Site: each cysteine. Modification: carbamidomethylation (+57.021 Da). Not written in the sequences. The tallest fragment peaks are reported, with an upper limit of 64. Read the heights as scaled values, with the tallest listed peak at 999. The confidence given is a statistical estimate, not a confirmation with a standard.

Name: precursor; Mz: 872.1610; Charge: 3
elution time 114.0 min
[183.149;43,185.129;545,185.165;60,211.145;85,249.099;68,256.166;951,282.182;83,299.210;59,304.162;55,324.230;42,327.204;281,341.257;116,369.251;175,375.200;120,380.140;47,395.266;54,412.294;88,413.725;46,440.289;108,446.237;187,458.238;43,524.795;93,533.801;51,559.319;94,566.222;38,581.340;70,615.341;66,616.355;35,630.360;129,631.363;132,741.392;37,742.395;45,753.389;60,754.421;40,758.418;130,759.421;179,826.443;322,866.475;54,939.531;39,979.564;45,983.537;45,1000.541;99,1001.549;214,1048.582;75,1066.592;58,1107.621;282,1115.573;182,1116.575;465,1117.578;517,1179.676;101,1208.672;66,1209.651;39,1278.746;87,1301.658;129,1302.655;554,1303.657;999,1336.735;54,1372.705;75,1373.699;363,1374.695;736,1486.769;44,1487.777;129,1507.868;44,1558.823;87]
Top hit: RPELQEILSLVQTPALPGITPEGR (0.90)
Modifications: none
Molecular formula: C116H196N32O36
Calculated mass: 2613.4490 Da
Precursor mass error: +4.7 ppm
Bonds covered: 11 of 23
Organism: Bombyx mori
Residues the ladder does not order: R1-E6, P14-A15, P17-T20, P21-R24
Fragment assignments:
m/z 304.162: b5-17(2+)
m/z 413.725: y8(2+)
m/z 458.238: y4
m/z 524.795: b9-18(2+)
m/z 533.801: b9(2+)
m/z 581.340: b10-18(2+)
m/z 631.363: b11-17(2+)
m/z 753.389: b6
m/z 754.421: b13(2+)
m/z 826.443: y8
m/z 866.475: b7
m/z 939.531: y9
m/z 979.564: b8
m/z 1048.582: b9-18
m/z 1066.592: b9
m/z 1107.621: y11
m/z 1179.676: b10
m/z 1208.672: y12
m/z 1278.746: b11
m/z 1336.735: y13
m/z 1507.868: b13
Looks chimeric with: ALALAWDELQALAAER (2+, m/z 870.97): b2 185.129, b3 256.166, b4 369.251, y3 375.200, b5 440.289, y4 446.237, y5 559.319, y6 630.360, b7 741.392, y7 758.418, y9 1000.541, y10 1115.573, y11 1301.658

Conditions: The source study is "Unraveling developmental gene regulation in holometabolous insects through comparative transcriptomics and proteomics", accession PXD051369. Sampled organism(s): Bombyx mori. Recorded for this sample: material: whole animal; time: pupa, day 3 post-pupation; stage: pupa. The protein sample was treated with trypsin for digestion. Acquired on Orbitrap Exploris 480 with HCD.